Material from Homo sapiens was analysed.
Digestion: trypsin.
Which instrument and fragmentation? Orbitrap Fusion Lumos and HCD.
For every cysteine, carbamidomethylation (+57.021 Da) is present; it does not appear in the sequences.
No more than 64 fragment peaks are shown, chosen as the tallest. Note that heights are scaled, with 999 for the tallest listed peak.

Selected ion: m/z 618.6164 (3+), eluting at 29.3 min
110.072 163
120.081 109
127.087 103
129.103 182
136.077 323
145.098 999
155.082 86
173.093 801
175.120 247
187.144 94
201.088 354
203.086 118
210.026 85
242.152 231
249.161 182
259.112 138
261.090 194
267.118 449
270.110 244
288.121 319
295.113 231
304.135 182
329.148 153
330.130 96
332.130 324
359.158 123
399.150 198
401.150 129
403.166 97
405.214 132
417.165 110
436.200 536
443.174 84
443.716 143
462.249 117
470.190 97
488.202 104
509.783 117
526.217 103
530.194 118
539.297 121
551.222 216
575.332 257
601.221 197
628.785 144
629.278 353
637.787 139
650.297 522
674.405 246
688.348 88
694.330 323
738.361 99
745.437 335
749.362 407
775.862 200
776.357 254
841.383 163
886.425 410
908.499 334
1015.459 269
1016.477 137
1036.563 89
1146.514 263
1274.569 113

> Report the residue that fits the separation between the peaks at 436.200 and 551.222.
Gap 115.022: aspartate (D), residue mass 115.027.

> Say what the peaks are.
mz,ion
110.072,immonium H
136.077,immonium Y
145.098,a2
155.082,b2-H2O
173.093,b2
175.120,y1
203.086,internal AM
242.152,internal LQ
261.090,internal ME
267.118,internal MY-CO
295.113,internal MY
304.135,b3
405.214,internal YLQ
436.200,y3
443.716,y7(2+)
551.222,y4
628.785,y10-H2O(2+)
629.278,y10-NH3(2+)
637.787,y10(2+)
650.297,y5
694.330,y11(2+)
749.362,y6
775.862,y12(2+)
776.357,y12(2+) M+1
841.383,y13(2+)
886.425,y7
1015.459,y8
1146.514,y9
1274.569,y10

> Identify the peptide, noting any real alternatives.
TAMYLQMEHVVDTCR (confidence 99%)

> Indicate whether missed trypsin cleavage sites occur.
There are none.

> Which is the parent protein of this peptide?
B-cell lymphoma 6 protein (BCL6, P41182), residues 108 to 122.

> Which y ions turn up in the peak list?
y1, y3, y4, y5, y6, y7, y8, y9, y10, y11, y12 and y13.